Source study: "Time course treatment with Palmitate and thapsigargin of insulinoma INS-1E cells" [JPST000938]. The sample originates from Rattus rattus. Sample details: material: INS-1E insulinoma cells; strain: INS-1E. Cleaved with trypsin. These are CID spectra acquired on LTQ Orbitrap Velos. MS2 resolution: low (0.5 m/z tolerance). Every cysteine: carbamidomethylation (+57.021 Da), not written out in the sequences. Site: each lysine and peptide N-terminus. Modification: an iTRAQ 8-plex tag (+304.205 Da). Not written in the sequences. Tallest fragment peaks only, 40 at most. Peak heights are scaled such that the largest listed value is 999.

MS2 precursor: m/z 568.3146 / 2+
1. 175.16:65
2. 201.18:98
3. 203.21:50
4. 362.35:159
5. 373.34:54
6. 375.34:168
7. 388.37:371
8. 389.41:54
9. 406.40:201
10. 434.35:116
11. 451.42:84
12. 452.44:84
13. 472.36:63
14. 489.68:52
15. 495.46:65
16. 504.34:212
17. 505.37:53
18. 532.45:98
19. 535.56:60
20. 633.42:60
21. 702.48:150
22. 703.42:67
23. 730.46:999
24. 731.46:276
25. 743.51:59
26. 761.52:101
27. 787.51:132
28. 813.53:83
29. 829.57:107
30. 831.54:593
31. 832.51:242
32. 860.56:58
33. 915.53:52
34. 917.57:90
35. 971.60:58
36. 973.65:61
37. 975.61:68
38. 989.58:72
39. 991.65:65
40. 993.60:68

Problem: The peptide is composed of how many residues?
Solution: Length: 7 residues.

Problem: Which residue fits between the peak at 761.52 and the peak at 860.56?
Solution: Gap: 99.04 | Match: valine (V) | Residue mass: 99.07

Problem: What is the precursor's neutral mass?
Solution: 1134.615 Da, obtained as 2 × (m/z − 1.00728).

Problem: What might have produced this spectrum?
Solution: TPEEVTR
Assignment confidence: 99%
Could also be: none in contention

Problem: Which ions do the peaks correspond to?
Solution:
175.16	y1
375.34	y3
406.40	b1
504.34	y4
505.37	y4 M+1
633.42	y5
730.46	y6
731.46	y6 M+1
743.51	b4-H2O
761.52	b4
860.56	b5

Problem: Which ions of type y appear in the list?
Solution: y1, y3, y4, y5 and y6.

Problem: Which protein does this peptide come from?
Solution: Arginase-1 (Arg1, P07824, Rattus norvegicus), residues 285 to 291.